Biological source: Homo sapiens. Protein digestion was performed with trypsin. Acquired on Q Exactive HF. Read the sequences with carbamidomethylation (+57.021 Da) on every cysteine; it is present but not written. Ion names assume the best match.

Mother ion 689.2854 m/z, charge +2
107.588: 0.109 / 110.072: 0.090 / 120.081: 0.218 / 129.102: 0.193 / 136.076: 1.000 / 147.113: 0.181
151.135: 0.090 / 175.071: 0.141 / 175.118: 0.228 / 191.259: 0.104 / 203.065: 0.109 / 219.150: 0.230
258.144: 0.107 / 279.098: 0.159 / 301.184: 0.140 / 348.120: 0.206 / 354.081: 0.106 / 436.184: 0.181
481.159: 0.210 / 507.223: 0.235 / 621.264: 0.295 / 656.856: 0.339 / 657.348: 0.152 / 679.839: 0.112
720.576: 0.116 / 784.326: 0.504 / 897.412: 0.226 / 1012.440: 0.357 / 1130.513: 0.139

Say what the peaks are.
| m/z | ion |
|---|---|
| 147.11 | y1 |
| 436.18 | y3 |
| 507.22 | y4 |
| 621.26 | y5 |
| 784.33 | y6 |
| 897.41 | y7 |
| 1012.44 | y8 |
| 203.07 | b2 |
| 481.16 | b4 |
| 129.10 | y1-H2O |
| 258.14 | y2-H2O |
| 348.12 | b3-H2O |
| 175.07 | a2 |
| 279.10 | internal YD |
| 136.08 | immonium Y |

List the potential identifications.
DSYDIYNACEK
Confidence: 99%

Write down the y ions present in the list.
y1, y3, y4, y5, y6, y7 and y8.

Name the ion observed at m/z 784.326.
m/z 784.326 is labelled y6, which refers to the last 6 residues (YNACEK), charge 1+.

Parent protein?
Nicotinamide phosphoribosyltransferase (NAMPT, P43490), residues 279 to 289.

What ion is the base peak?
Identity of m/z 136.076: immonium Y - the immonium ion of tyrosine.